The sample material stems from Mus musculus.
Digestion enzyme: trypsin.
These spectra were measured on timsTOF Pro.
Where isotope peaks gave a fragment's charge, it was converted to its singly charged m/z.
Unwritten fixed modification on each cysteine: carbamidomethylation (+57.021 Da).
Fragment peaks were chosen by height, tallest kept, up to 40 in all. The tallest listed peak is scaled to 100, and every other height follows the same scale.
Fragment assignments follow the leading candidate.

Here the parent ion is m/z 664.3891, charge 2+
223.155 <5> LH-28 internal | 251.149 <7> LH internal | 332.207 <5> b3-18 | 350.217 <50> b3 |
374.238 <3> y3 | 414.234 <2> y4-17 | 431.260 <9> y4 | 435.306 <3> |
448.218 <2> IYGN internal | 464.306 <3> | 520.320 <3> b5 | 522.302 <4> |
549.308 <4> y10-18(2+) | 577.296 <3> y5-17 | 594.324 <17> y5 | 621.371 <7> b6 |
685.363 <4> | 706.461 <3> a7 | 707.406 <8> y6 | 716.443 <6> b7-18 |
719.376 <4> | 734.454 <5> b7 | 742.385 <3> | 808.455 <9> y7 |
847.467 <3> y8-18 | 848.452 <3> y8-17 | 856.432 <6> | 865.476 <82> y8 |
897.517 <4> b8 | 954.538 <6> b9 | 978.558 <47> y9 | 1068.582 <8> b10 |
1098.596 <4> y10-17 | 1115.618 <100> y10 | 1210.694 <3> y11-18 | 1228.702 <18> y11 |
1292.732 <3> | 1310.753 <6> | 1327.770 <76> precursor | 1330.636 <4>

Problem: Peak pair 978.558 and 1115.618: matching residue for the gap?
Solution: They sit 137.060 apart, and that matches histidine (H) (residue mass 137.059).

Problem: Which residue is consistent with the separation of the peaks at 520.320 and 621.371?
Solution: The spacing comes out at 101.051. That corresponds to threonine (T), residue mass 101.048.

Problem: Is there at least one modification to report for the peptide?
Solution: No, there is none to report.

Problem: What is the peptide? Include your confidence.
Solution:
1. VLHIGTIYGNLK, probability 99%